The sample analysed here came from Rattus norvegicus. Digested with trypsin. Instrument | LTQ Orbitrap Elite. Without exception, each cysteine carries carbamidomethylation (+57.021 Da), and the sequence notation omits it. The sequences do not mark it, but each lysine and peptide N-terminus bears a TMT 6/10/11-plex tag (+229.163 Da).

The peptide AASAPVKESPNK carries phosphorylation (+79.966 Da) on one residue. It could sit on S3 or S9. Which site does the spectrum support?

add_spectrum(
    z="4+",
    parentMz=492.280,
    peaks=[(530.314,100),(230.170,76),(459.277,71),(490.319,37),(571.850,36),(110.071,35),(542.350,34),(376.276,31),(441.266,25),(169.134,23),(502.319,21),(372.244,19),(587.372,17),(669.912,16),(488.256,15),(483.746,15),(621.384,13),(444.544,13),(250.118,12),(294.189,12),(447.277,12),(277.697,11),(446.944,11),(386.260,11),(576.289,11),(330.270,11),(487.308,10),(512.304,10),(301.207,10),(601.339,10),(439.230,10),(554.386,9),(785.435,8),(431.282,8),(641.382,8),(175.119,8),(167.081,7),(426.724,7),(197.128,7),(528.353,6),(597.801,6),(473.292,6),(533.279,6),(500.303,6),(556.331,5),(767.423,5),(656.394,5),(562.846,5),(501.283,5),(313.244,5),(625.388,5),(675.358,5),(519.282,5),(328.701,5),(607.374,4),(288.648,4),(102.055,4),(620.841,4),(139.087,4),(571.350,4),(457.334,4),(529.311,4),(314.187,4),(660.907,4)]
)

Compatible with b3 at 459.277, b4 at 530.314 and b7^2 at 542.350: S9. Not compatible: S3. The answer is S9, corresponding to AASAPVKES[Phospho]PNK.

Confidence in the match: confident
Ion assignments: immonium E = 102.055; PV-CO internal = 169.134; PV internal = 197.128; tag ion = 230.170; y3^2 = 294.189; b1 = 301.207; y4-H3PO4^2 = 328.701; b2 = 372.244; y1 = 376.276; a3 = 431.282; b3-H2O = 441.266; VK internal = 457.334; b3 = 459.277; y2-NH3 = 473.292; KE internal = 487.308; y2 = 490.319; a4 = 502.319; b4-H2O = 512.304; b4 = 530.314; b7^2 = 542.350; PVK internal = 554.386; y6-H3PO4^2 = 571.850; y3 = 587.372; y6^2 = 620.841; y7-H3PO4^2 = 621.384; b9-H3PO4^2 = 641.382; y4-H3PO4 = 656.394; y8-H3PO4^2 = 669.912; y5-H3PO4 = 785.435